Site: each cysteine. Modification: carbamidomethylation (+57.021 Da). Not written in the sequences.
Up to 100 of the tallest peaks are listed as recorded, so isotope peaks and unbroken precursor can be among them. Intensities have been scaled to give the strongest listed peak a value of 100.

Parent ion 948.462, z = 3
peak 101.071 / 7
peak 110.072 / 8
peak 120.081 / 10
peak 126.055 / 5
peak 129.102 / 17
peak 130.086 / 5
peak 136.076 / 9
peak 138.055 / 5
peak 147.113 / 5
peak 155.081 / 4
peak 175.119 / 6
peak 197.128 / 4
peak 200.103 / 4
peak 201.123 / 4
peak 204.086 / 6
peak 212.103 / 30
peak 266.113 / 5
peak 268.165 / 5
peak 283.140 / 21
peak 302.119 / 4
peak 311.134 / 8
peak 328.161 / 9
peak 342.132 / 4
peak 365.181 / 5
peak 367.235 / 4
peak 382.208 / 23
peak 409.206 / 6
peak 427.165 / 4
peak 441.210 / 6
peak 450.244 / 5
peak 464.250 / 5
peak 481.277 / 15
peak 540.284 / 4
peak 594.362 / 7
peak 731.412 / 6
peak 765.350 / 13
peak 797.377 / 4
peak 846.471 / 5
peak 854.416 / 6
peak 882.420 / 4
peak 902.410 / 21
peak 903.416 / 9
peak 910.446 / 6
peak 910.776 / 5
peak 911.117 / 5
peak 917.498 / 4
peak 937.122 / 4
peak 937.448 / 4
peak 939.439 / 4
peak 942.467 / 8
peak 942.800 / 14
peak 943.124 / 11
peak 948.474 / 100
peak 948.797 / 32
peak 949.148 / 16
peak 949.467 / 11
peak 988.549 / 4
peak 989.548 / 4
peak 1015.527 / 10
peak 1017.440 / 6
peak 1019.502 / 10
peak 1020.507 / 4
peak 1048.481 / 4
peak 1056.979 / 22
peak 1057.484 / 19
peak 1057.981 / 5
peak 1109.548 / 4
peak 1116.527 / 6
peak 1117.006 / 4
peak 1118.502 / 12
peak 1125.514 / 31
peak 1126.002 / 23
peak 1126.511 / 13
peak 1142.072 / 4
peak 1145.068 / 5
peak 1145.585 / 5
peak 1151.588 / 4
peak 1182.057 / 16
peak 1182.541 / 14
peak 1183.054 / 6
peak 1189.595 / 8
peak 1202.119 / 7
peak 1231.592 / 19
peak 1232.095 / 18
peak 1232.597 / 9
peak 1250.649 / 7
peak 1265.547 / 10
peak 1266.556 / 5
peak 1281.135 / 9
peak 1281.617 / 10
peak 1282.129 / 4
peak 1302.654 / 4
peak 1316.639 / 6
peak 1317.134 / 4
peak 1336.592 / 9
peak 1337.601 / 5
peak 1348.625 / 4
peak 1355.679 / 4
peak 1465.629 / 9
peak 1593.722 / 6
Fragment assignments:
y1	175.119
y4	450.244
y7	765.350
y8	902.410
y9	1017.440
y10	1118.502
y11	1265.547
y12	1336.592
y13	1465.629
y14	1593.722
y14++	797.377
y16++	882.420
y19++	1056.979
y20++	1125.514
y21++	1182.057
y22++	1231.592
y23++	1281.135
y23+++	854.416
y24++	1316.639
y25+++	910.446
b2	212.103
b3	283.140
b4	382.208
b5	481.277
b6	594.362
b7	731.412
b11	1151.588
b12	1250.649
y19-NH3++	1048.481
y20-NH3++	1117.006
b3-NH3	266.113
b4-NH3	365.181
b5-NH3	464.250
precursor-H2O+++	942.467
internal-PAV	268.165
internal-PAVV	367.235
imm(H)	110.072
imm(F)	120.081
imm(Y)	136.076
y8 iso1	903.416
y25+++ iso1	910.776
y25+++ iso2	911.117
precursor-H2O+++ iso1	942.800
y19++ iso1	1057.484
y19++ iso2	1057.981
y22++ iso1	1232.095
y22++ iso2	1232.597
y11 iso1	1266.556
y24++ iso1	1317.134
y12 iso1	1337.601
Candidates, best first:
1. NPAVVLHGYEAVKEAFTDHGEEFAGR	confident
Modified residues: none | Elemental formula: C127H187N35O40 | Intensity explained: 52% | Bond coverage: 19 of 25 | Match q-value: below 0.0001 | Organism: Mus musculus | Observed mass: 2842.364 Da | Order not shown by the fragments: G8-E10, G20-E22, F23-G25

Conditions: Sample origin: Mus musculus. Sample conditions: genotype: wild type; material: intestine; extract: integral membrane fraction (carbonate-extracted); time: adult. The peptides come from proteins digested with trypsin.